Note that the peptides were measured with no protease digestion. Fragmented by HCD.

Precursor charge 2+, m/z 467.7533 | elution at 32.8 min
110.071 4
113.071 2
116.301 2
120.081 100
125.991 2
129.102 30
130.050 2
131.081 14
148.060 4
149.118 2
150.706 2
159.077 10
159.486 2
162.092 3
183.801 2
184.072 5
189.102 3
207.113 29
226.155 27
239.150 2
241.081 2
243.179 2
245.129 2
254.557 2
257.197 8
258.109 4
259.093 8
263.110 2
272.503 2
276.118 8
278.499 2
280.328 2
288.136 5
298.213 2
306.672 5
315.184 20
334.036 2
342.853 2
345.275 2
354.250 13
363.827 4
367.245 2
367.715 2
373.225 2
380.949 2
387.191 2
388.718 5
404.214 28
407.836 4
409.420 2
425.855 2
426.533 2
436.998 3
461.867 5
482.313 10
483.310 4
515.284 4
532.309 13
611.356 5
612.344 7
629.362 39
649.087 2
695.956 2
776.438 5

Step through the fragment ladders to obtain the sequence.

At charge 2+, a precursor m/z of 467.7533 gives a neutral mass of 933.492 Da.

Take water plus a proton (19.018) as the start and read the y series from the C-terminus:
y1 148.060: +129.042 = E
y2 276.118: +128.058 = Q
y3 404.214: +128.096 = K
y4 532.309: +128.095 = K
y5 629.362: +97.053 = P
Remaining mass between the last y ion and MH+: 305.14 = an open gap

Result: (305.14 Da)PKKQE, incomplete where a mass is shown.

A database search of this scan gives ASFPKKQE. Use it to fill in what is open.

ASF weighs 305.138, for the gap of 305.14.
Total: 933.492 Da calculated, 933.492 Da from the precursor.

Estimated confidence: 99%
Identified fragments:
F immonium: 120.081
y_1-H2O: 130.050
a_2: 131.081
y_1: 148.060
b_2: 159.077
int PK: 226.155
int FP: 245.129
int KK: 257.197
y_2-H2O: 258.109
y_2-NH3: 259.093
y_2: 276.118
b_3-H2O: 288.136
y_5-NH3^2: 306.672
y_5^2: 315.184
int PKK: 354.250
int FPK: 373.225
y_3-NH3: 387.191
y_6^2: 388.718
y_3: 404.214
y_4-NH3: 515.284
y_4: 532.309
y_5-H2O: 611.356
y_5: 629.362